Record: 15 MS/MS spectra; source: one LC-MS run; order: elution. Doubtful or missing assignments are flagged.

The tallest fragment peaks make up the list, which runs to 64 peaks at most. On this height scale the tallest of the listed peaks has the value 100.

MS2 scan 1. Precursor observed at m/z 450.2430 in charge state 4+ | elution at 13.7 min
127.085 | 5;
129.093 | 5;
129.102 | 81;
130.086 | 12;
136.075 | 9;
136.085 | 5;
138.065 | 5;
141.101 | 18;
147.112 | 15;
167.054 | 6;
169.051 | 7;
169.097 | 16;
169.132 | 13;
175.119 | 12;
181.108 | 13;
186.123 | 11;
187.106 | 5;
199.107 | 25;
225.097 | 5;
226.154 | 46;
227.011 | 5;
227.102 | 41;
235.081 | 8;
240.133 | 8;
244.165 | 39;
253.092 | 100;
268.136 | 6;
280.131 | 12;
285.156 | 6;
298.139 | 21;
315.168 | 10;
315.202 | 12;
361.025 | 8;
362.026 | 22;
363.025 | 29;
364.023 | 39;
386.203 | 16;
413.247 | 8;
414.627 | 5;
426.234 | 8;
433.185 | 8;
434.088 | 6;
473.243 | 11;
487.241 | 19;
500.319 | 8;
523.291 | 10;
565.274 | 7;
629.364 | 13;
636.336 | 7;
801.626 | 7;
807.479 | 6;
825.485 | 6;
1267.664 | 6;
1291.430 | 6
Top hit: HDPTPKPEAPVEK(cam)APK
Confidence in the match: uncertain
Peaks accounted for:
* 253.092 = b2
* 129.102 = y1-H2O
* 226.154 = y2-H2O
* 244.165 = y2
* 298.139 = internal PEA
* 487.241 = b9 2+
* 386.203 = internal EK(cam)A
* 147.112 = y1
* 629.364 = y5
* 130.086 = y1-NH3
* 315.202 = y3
* 280.131 = internal PEA-H2O
* 523.291 = internal PKPEA
* 433.185 = b4-H2O
* 413.247 = y7 2+
* 235.081 = b2-H2O
* 426.234 = internal KPEA
* 500.319 = y4
* 825.485 = y7
* 807.479 = y7-H2O
* 225.097 = a2

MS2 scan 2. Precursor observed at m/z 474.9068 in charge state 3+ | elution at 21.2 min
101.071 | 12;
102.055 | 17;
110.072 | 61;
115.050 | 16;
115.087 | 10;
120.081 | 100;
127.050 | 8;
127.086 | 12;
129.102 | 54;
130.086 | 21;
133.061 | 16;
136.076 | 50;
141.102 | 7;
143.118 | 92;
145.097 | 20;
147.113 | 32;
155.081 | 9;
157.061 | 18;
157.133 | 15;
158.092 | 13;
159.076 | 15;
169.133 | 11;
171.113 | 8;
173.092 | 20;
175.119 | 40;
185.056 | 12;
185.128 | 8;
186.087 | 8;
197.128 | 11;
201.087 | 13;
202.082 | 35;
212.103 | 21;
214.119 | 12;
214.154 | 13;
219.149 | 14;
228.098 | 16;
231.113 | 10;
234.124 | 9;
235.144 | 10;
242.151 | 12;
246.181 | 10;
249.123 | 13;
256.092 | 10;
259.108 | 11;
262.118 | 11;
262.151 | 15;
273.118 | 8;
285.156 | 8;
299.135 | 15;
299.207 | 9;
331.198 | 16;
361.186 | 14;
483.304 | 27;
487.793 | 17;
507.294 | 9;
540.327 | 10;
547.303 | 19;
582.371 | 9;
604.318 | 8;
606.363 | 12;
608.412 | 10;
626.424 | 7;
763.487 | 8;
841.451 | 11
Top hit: no confident match

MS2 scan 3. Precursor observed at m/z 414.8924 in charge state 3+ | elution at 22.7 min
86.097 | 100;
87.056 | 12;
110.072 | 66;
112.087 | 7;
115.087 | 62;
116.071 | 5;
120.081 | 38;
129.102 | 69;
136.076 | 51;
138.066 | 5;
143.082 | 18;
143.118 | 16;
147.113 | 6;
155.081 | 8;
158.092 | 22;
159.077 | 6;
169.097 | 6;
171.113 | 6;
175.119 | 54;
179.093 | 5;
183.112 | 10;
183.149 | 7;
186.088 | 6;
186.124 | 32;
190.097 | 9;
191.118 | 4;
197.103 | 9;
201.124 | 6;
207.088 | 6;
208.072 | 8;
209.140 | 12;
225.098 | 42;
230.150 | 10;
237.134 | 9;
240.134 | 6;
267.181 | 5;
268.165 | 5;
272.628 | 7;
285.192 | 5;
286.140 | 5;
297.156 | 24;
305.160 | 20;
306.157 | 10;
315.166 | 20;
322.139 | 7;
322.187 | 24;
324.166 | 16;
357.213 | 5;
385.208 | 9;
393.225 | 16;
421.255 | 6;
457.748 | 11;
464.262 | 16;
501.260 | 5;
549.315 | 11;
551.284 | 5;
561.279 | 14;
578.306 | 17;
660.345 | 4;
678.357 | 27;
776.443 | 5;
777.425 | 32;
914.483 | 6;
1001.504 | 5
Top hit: AAVSHVQ(deam)QVFR
Confidence in the match: probable
Elemental formula: C55H87N17O16
Precursor error: +3.0 ppm
Intensity explained: 40%
Peaks accounted for:
* 110.072 = imm(H)
* 115.087 = a2
* 175.119 = y1
* 120.081 = imm(F)
* 777.425 = y6
* 678.357 = y5
* 322.187 = y2
* 158.092 = y1-NH3
* 305.160 = y2-NH3
* 143.082 = b2
* 324.166 = internal VSH
* 457.748 = y7 2+
* 549.315 = y4
* 306.157 = internal VSH-H2O
* 112.087 = imm(R-NH3)
* 914.483 = y7
* 421.255 = y3
* 501.260 = y8 2+

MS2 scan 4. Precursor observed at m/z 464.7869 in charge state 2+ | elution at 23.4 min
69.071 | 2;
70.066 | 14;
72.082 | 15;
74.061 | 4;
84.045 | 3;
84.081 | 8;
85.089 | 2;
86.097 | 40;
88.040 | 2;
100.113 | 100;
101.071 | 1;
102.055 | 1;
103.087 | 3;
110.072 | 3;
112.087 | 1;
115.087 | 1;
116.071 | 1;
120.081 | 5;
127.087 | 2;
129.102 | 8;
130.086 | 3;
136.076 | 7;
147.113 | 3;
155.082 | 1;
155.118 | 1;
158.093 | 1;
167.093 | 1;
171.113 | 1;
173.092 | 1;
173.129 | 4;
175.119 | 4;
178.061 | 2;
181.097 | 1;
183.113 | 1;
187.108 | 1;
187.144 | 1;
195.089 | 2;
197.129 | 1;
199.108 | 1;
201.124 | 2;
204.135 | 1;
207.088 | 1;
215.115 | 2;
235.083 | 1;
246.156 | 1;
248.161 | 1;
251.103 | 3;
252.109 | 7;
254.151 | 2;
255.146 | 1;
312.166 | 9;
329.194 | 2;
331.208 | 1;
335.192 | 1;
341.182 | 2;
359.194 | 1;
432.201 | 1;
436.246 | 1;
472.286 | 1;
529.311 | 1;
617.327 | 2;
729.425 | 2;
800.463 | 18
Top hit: SGKGK(me)RPGK
Confidence in the match: outside chance
Other possibilities: KAAAAGVGVGK, outside chance
Peaks accounted for, taking the likeliest candidate:
* 70.066 = imm(P)
* 312.166 = b4-H2O
* 84.081 = imm(K-NH3)
* 129.102 = y1-H2O
* 147.113 = y1
* 130.086 = y1-NH3
* 204.135 = y2
* 187.108 = y2-NH3
* 255.146 = b3-H2O
* 112.087 = imm(R-NH3)
* 472.286 = b5

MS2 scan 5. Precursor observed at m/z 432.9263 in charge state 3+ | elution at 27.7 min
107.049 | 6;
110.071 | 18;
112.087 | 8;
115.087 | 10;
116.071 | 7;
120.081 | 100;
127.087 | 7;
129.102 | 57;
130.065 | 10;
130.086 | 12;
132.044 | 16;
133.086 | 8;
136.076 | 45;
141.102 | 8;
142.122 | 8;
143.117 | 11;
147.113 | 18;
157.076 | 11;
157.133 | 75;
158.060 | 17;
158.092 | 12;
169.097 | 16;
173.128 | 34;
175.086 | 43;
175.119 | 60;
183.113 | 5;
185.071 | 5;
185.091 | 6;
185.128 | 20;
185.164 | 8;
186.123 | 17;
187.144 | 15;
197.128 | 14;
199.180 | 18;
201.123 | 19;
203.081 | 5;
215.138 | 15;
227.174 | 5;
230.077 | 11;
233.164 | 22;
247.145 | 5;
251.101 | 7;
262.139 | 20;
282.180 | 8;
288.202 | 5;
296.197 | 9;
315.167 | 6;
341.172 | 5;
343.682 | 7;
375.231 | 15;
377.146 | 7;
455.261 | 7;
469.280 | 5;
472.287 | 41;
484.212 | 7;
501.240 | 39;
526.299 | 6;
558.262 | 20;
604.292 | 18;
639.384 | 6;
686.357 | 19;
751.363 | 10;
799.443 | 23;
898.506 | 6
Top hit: AILTVLK(cam)PNDR
Confidence in the match: favoured
Peaks accounted for:
* 157.133 = a2
* 175.119 = y1
* 501.240 = y4
* 799.443 = y6
* 185.128 = b2
* 686.357 = y5
* 158.092 = y1-NH3
* 112.087 = imm(R-NH3)
* 484.212 = y4-NH3
* 343.682 = y5 2+
* 898.506 = y7

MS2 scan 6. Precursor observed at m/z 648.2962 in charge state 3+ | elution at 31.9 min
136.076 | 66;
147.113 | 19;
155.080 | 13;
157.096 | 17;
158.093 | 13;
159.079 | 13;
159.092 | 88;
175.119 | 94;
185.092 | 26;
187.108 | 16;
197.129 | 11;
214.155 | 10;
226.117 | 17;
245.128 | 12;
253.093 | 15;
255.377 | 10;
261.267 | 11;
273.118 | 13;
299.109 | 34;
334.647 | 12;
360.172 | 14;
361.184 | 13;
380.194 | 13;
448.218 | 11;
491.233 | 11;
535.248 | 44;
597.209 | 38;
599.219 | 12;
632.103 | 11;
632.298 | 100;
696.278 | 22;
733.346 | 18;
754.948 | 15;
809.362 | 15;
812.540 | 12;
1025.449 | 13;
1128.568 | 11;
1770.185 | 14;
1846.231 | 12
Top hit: PSC(cam)HDVITGGWTPSSADR
Confidence in the match: secure
Elemental formula: C81H123N25O29S
Precursor error: +1.5 ppm
Intensity explained: 62%
Peaks accounted for:
* 632.298 = y6
* 175.119 = y1
* 159.092 = imm(W)
* 535.248 = y5
* 597.209 = b5
* 299.109 = b5 2+
* 185.092 = b2
* 696.278 = b6
* 733.346 = y7
* 157.096 = a2
* 253.093 = internal HD
* 809.362 = b7
* 273.118 = y2-NH3
* 361.184 = y3
* 158.093 = y1-NH3
* 448.218 = y4

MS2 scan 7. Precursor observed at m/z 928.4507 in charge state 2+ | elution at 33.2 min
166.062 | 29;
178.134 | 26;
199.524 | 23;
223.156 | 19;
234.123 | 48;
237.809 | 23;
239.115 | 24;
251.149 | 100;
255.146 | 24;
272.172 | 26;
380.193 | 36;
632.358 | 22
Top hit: LHEDLAGSSQADVFNPR
Confidence in the match: probable
Elemental formula: C79H122N24O28
Precursor error: +0.4 ppm
Intensity explained: 57%
Peaks accounted for:
* 251.149 = b2
* 380.193 = b3
* 272.172 = y2
* 255.146 = y2-NH3
* 632.358 = y5
* 223.156 = a2

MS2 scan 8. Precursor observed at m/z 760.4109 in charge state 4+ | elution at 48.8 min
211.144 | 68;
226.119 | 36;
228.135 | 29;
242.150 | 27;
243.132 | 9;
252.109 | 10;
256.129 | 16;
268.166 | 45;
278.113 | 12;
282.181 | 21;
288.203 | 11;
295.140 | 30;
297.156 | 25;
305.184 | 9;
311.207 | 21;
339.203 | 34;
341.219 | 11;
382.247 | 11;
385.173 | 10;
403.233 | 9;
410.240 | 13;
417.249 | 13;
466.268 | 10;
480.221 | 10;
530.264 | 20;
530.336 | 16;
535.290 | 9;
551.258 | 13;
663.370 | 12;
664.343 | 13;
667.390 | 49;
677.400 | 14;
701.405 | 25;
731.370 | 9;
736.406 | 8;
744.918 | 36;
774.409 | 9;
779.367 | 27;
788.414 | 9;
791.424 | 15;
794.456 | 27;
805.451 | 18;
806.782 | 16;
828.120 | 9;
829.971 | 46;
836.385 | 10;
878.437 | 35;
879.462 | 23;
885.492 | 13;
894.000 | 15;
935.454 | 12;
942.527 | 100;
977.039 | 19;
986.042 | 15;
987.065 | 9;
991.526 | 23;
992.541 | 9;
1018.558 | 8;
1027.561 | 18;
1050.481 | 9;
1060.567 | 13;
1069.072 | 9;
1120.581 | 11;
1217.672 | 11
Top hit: no peptide assigned

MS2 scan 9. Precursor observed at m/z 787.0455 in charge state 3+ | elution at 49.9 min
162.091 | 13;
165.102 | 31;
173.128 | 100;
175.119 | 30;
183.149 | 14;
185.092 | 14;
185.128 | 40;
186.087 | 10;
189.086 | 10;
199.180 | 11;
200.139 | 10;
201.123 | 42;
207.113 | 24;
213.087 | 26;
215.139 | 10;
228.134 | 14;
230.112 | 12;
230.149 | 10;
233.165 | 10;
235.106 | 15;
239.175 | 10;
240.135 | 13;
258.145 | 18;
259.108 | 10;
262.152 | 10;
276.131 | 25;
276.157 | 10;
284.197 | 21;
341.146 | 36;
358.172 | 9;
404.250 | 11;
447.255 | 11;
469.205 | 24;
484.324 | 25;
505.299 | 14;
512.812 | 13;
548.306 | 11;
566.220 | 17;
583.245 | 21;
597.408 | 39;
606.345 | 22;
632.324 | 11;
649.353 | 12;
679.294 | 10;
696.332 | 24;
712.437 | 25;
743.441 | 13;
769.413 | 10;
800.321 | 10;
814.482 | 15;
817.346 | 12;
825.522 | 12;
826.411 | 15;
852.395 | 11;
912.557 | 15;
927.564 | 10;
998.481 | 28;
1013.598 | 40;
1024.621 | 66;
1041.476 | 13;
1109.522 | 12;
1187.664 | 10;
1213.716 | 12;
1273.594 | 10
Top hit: unidentified

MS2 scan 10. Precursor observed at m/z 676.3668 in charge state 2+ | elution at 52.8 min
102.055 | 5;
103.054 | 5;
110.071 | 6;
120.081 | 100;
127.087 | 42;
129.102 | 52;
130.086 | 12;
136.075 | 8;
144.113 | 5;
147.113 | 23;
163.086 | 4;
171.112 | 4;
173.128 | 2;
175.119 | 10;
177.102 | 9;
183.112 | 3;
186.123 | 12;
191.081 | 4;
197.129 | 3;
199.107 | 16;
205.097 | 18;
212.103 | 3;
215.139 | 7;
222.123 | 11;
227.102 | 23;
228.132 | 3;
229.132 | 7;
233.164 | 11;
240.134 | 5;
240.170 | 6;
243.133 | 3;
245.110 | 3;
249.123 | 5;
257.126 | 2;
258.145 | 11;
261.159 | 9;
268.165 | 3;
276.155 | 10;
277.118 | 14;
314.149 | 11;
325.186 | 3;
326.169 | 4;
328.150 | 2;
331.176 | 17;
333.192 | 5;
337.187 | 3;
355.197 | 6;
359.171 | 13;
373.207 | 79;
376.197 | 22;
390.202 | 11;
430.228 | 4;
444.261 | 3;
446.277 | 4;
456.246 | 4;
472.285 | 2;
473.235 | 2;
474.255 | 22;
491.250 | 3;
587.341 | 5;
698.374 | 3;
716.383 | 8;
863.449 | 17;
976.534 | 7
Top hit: FGK(carb)LFEITPEK
Confidence in the match: probable
Elemental formula: C64H98N14O18
Precursor error: +0.5 ppm
Intensity explained: 73%
Peaks accounted for:
* 120.081 = imm(F)
* 373.207 = y3
* 129.102 = y1-H2O
* 227.102 = internal PE
* 147.113 = y1
* 474.255 = y4
* 376.197 = b3
* 205.097 = b2
* 863.449 = y7
* 199.107 = internal TP
* 277.118 = internal FE
* 359.171 = b3-NH3
* 130.086 = y1-NH3
* 390.202 = internal LFE
* 233.164 = internal LF-CO
* 258.145 = y2-H2O
* 276.155 = y2
* 261.159 = internal LF
* 177.102 = a2
* 716.383 = y6
* 976.534 = y8
* 215.139 = internal IT
* 355.197 = y3-H2O
* 249.123 = internal FE-CO
* 587.341 = y5
* 102.055 = imm(E)
* 456.246 = y4-H2O
* 171.112 = internal TP-CO
* 491.250 = internal FEIT
* 243.133 = internal EI
* 698.374 = y6-H2O
* 197.129 = internal IT-H2O
* 328.150 = internal TPE

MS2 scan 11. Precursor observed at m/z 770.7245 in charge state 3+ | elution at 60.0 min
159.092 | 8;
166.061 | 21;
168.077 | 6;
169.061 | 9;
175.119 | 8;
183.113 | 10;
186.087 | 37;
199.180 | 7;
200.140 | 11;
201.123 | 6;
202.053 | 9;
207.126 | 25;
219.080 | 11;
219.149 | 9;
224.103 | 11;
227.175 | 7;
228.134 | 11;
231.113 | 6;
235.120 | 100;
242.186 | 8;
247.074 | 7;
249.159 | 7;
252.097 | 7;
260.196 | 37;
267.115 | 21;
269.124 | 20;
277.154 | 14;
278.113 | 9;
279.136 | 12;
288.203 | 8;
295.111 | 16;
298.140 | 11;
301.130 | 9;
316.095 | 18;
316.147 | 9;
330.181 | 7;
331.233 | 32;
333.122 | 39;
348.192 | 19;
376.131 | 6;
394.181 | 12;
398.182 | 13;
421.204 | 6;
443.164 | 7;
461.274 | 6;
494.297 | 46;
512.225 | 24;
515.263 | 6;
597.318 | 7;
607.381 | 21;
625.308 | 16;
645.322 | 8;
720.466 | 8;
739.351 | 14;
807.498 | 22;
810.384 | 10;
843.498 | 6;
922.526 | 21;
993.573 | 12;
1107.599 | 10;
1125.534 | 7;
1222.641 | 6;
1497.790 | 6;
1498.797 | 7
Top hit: NAM(ox)FVPHYNLNAN(deam)SIIYALK
Confidence in the match: uncertain
Other possibilities: NAM(ox)FVPHYNLNAN(deam)SILYALK, uncertain
These differ only by I and L, which have the same mass.
Peaks accounted for, taking the likeliest candidate:
* 494.297 = y4
* 333.122 = b3
* 186.087 = b2
* 260.196 = y2
* 331.233 = y3
* 512.225 = internal PHYN
* 807.498 = y7
* 607.381 = y5
* 922.526 = y8
* 269.124 = b3-CH4SO
* 348.192 = internal IYA
* 316.095 = b3-NH3
* 625.308 = internal PHYNL
* 739.351 = internal PHYNLN
* 398.182 = b7-H2O 2+
* 394.181 = internal M(ox)FV
* 1107.599 = y10
* 169.061 = b2-NH3
* 720.466 = y6
* 242.186 = y2-H2O
* 1498.797 = y13 isotope
* 1497.790 = y13
* 168.077 = b2-H2O
* 461.274 = internal IIYA
* 515.263 = b5-CH4SO

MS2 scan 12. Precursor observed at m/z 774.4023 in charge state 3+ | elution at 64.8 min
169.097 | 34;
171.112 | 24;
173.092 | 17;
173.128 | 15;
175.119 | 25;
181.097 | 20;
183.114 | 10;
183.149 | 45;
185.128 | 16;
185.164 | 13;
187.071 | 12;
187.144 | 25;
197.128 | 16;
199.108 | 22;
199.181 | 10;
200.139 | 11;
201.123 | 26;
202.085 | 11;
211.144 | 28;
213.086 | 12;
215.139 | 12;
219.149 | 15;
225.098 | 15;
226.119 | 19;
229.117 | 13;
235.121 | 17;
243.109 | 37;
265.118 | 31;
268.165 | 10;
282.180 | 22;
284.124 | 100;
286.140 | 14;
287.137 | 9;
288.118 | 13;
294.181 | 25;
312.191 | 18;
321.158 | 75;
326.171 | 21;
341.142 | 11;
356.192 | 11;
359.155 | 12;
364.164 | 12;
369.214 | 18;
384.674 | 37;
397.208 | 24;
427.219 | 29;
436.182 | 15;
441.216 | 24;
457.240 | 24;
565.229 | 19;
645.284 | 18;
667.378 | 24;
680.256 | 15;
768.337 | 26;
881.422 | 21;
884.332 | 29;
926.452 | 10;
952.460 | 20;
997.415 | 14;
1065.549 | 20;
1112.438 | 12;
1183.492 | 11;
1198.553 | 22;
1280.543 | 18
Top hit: LAPQSHFGNIIVFDDPITLSH
Confidence in the match: probable
Elemental formula: C107H161N27O31
Precursor error: -0.0 ppm
Intensity explained: 14%
Peaks accounted for:
* 243.109 = y2
* 457.240 = y4
* 667.378 = y6
* 282.180 = b3
* 952.460 = b9
* 1065.549 = b10
* 185.128 = b2
* 225.098 = y2-H2O
* 356.192 = y3

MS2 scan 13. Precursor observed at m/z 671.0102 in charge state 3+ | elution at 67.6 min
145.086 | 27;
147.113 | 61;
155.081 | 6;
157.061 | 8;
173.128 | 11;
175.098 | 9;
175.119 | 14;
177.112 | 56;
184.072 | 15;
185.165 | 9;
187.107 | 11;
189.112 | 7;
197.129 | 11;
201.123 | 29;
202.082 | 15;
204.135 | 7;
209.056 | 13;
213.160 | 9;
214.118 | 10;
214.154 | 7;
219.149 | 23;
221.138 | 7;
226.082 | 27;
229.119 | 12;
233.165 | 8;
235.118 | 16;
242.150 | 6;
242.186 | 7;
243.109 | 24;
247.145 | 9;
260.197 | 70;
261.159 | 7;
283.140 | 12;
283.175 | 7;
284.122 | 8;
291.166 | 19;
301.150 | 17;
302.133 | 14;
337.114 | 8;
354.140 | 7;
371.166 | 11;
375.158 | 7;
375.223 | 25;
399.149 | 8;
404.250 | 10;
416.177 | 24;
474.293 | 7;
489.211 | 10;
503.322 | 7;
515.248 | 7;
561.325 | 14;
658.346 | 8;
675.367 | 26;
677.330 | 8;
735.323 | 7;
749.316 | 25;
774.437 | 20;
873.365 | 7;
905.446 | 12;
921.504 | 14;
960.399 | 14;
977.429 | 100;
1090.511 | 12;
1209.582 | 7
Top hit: NQQLQDLDLFVNSVDLK with a sodium ion in place of a proton (+21.982 Da) (unlocalised)
Confidence in the match: uncertain
Other possibilities: NQQLQDLDIFVNSVDIK and a sodium ion in place of a proton (+21.982 Da), position not fixed by the fragments, uncertain
These differ only by I and L, which have the same mass.
Peaks accounted for, taking the likeliest candidate:
* 977.429 = b8
* 260.197 = y2
* 147.113 = y1
* 201.123 = internal DL-CO
* 226.082 = b2-NH3
* 675.367 = y6
* 375.223 = y3
* 416.177 = internal NSVD
* 243.109 = b2
* 219.149 = internal FV-CO
* 774.437 = y7
* 301.150 = internal VNS
* 202.082 = internal NS
* 184.072 = internal NS-H2O
* 960.399 = b8-NH3
* 302.133 = internal SVD
* 921.504 = y8
* 561.325 = y5
* 1090.511 = b9
* 283.140 = internal VNS-H2O
* 229.119 = internal DL
* 371.166 = b3
* 187.107 = internal SV
* 214.118 = internal VN
* 247.145 = internal FV
* 284.122 = internal SVD-H2O
* 233.165 = internal LF-CO
* 658.346 = y6-NH3
* 474.293 = y4
* 242.186 = y2-H2O
* 354.140 = b3-NH3
* 261.159 = internal LF
* 214.154 = internal QL-CO
* 242.150 = internal QL

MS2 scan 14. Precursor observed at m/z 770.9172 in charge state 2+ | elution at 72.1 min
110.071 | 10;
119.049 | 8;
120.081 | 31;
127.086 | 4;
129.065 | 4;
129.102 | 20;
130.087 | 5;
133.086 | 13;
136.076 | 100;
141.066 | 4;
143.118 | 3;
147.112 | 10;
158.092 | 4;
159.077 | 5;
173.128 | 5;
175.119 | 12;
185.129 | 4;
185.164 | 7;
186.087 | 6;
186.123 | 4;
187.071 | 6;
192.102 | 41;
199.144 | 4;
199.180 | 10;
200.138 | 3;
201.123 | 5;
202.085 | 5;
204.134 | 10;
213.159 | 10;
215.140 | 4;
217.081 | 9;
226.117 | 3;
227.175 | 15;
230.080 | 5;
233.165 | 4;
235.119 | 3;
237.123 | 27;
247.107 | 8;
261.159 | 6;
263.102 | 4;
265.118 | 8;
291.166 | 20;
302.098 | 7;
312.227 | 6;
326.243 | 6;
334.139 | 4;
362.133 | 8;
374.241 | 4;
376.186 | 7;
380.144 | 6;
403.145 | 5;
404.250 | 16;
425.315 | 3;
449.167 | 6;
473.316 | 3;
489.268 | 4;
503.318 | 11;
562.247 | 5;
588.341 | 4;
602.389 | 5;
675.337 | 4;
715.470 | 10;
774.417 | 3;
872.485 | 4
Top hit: YTDADFILVVLSGK
Confidence in the match: secure
Elemental formula: C72H113N15O22
Precursor error: +0.9 ppm
Intensity explained: 73%
Peaks accounted for:
* 136.076 = imm(Y)
* 120.081 = imm(F)
* 237.123 = a2
* 291.166 = y3
* 129.102 = y1-H2O
* 404.250 = y4
* 227.175 = internal IL
* 503.318 = y5
* 199.180 = internal IL-CO
* 147.112 = y1
* 715.470 = y7
* 213.159 = internal LV
* 204.134 = y2
* 217.081 = internal TD
* 265.118 = b2
* 247.107 = b2-H2O
* 362.133 = b3-H2O
* 302.098 = internal DAD
* 376.186 = internal DFI
* 185.164 = internal LV-CO
* 380.144 = b3
* 187.071 = internal DA
* 261.159 = internal FI
* 326.243 = internal ILV
* 312.227 = internal LVV
* 449.167 = internal DADF
* 602.389 = y6
* 201.123 = internal LS
* 130.087 = y1-NH3
* 159.077 = internal DA-CO
* 173.128 = internal LS-CO
* 403.145 = internal TDAD
* 489.268 = internal DFIL
* 263.102 = internal DF
* 199.144 = internal VV
* 334.139 = internal ADF
* 374.241 = internal FIL
* 186.123 = y2-H2O
* 233.165 = internal FI-CO
* 425.315 = internal ILVV

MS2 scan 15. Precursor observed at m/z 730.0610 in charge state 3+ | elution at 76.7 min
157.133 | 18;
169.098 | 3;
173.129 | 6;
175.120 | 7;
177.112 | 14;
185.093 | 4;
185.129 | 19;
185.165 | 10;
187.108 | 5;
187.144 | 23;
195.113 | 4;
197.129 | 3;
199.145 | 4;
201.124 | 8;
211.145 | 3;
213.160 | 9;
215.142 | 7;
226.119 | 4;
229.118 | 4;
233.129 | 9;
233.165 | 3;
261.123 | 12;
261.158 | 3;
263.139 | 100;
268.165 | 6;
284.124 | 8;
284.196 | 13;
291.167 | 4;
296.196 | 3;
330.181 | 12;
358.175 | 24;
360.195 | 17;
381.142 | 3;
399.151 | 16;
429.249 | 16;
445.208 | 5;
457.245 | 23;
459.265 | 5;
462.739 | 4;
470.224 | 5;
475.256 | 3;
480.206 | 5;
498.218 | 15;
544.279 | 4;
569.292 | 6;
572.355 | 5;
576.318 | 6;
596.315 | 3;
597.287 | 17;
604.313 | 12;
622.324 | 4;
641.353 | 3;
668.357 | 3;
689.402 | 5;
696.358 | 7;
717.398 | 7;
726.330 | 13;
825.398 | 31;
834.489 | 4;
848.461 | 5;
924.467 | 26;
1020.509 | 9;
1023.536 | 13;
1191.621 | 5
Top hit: VPGEDVVEVVVSPPYVFLPF
Confidence in the match: probable
Elemental formula: C107H158N20O29
Precursor error: +4.9 ppm
Intensity explained: 51%
Peaks accounted for:
* 263.139 = y2
* 825.398 = b8
* 924.467 = b9
* 358.175 = internal PPY
* 457.245 = internal PPYV
* 597.287 = b6
* 399.151 = internal PGED
* 498.218 = b5
* 1023.536 = b10
* 604.313 = internal PPYVF
* 284.124 = internal PGE
* 717.398 = internal PPYVFL
* 696.358 = b7
* 569.292 = a6
* 480.206 = b5-H2O
* 1191.621 = b12-H2O
* 470.224 = a5
* 445.208 = internal SPPY
* 197.129 = b2
* 668.357 = a7

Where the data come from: Enzymatic digestion was performed using trypsin. Fragmentation technique: HCD.